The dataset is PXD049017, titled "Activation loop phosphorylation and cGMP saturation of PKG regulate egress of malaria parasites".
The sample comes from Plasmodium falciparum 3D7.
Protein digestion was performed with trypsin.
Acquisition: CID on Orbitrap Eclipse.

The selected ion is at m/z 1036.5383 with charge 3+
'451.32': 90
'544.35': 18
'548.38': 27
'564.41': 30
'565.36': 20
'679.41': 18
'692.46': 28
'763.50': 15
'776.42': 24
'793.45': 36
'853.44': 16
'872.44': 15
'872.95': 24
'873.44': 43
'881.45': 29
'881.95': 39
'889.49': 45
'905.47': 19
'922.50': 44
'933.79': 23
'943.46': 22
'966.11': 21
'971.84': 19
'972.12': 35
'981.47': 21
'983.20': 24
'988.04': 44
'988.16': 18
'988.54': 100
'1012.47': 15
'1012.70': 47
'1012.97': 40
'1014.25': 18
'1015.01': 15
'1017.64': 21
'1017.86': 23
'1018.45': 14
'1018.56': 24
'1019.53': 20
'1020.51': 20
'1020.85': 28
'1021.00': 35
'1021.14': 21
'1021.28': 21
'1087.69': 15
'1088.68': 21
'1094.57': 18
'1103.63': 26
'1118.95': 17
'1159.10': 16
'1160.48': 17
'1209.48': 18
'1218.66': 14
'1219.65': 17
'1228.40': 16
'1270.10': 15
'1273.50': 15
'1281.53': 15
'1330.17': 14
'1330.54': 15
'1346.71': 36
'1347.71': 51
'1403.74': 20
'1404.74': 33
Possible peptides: {"[TMTpro]-INDELLTDQGPNEDTLLENNNK[TMTpro]": 0.99}
Modifications: a TMTpro tag on the N-terminus and a TMTpro tag on K22; Elemental formula: C119[13C]14H217N31[15N]4O49; Calculated mass: 3106.5915 Da; Bond coverage: 11 of 21; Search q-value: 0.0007; Protein: Rhoptry-associated membrane antigen (PF3D7_0707300, C0H4M0); Location: 735-756; Organism: Plasmodium falciparum; Measured neutral mass: 3106.593 Da
Interpreted peaks: 451.32: y1 | 565.36: y2 | 679.41: y3 | 776.42: b4 | 793.45: y4 | 872.44: y13-H2O++ | 872.95: y13-NH3++ | 873.44: y13-NH3++ iso1 | 881.45: y13++ | 881.95: y13++ iso1 | 889.49: b5 | 905.47: y5-NH3 | 922.50: y5 | 1018.56: y6-NH3 | 1103.63: b7 | 1218.66: b8 | 1219.65: b8 iso1 | 1346.71: b9 | 1347.71: y9-NH3 | 1403.74: b10 | 1404.74: b10 iso1